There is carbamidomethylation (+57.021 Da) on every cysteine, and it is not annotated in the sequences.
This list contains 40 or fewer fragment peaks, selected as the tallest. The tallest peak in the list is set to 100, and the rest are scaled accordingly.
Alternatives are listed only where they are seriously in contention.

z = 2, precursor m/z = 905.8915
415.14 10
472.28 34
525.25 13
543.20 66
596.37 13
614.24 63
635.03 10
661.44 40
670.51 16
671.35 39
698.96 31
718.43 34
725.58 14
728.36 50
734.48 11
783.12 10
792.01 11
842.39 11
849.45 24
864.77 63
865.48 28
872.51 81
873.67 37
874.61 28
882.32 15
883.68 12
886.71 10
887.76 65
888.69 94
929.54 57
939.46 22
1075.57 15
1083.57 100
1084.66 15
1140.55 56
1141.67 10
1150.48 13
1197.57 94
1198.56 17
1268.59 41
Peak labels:
m/z 661.44: y_6
m/z 718.43: y_7
m/z 872.51: y_9
m/z 929.54: y_10
m/z 1083.57: y_12
m/z 1140.55: y_13
m/z 1197.57: y_14
m/z 1268.59: y_15
m/z 635.03: y_15^2+
m/z 670.51: y_16^2+
m/z 698.96: y_17^2+
m/z 734.48: y_18^2+
m/z 792.01: y_19^2+
m/z 849.45: y_20^2+
m/z 415.14: b_4
m/z 472.28: b_5
m/z 543.20: b_6
m/z 614.24: b_7
m/z 671.35: b_8
m/z 728.36: b_9
m/z 882.32: b_11
m/z 939.46: b_12
m/z 1150.48: b_15
m/z 783.12: y_19-H2O^2+
m/z 525.25: b_6-H2O
m/z 596.37: b_7-H2O
m/z 1075.57: b_14-H2O
m/z 873.67: y_9 13C
m/z 1084.66: y_12 13C
m/z 1141.67: y_13 13C
m/z 1198.56: y_14 13C
Peptide matches:
* [Acetyl]-ADDAGAAGGPGGPGGPGM[Oxidation]GNR[Methyl] - 0.98
PTMs: acetylation on the N-terminus, oxidation on M18 and methylation on R21
Theoretical neutral mass: 1809.7700 Da
Precursor mass error: -0.9 ppm
Matched intensity: 76%
Backbone bonds with an ion: 13 of 20
Protein: Small ribosomal subunit protein uS5 (RPS2, P15880)

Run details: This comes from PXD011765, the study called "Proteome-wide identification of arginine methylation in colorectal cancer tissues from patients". This one is from Homo sapiens. Protein cleavage by trypsin. Instrument: LTQ Orbitrap Velos (fragmentation by CID). Low-resolution MS/MS; allow 0.5 m/z on fragment masses.